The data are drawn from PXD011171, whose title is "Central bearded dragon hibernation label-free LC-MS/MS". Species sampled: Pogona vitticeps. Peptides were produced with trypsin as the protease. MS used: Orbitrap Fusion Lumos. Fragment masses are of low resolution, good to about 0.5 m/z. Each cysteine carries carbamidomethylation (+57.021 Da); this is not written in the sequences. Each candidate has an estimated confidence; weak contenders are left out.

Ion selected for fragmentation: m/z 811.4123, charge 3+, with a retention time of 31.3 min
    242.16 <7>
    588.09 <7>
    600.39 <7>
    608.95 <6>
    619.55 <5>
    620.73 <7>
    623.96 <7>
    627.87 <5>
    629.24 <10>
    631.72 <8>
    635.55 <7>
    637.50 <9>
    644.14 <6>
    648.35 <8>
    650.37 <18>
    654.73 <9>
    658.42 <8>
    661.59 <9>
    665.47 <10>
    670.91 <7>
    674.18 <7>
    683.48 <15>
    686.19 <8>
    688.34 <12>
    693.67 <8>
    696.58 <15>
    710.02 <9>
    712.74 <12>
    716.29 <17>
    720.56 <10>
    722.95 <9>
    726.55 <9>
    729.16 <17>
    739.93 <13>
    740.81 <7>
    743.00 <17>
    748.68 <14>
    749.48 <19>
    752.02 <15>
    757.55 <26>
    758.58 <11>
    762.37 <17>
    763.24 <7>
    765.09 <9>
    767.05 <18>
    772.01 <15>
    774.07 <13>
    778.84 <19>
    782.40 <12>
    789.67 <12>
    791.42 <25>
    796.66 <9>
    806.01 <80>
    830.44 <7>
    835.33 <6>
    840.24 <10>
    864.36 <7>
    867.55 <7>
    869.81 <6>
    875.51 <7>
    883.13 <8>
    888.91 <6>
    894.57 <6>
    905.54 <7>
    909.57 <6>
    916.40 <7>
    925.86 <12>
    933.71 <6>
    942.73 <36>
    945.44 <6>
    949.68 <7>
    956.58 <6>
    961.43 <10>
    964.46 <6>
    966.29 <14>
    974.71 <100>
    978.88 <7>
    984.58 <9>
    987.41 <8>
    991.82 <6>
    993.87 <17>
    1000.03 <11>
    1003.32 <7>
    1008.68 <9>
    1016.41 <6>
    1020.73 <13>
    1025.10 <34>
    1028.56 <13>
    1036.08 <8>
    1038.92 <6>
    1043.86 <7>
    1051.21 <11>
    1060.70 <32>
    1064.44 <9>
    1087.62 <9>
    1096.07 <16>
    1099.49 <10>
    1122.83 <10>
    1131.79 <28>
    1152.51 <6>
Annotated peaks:
ion	m/z
y5	665.47
y14++	796.66
y15++ +S	840.24
y17++ +TA	925.86
y18++ +P	974.71
y19++ +T	1025.10
y20++ +A	1060.70
y21++ +A	1096.07
y22++ +A	1131.79
b3 +AVA	242.16
b8	683.48
y5-NH3 or b14-H2O++	648.35
Peptide call: AVAAATPTASEQQSSNGPVKKSM[Oxidation]R (confidence 90%)
Modified residues: oxidation on M23
Formula: C99H170N32O37S
Monoisotopic mass: 2431.2125 Da
Precursor error: +1.0 ppm
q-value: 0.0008
From protein: Beta-sarcoglycan (SGCB, A0A6J0TPS2)
Residues: 2-25
Measured neutral mass: 2431.215 Da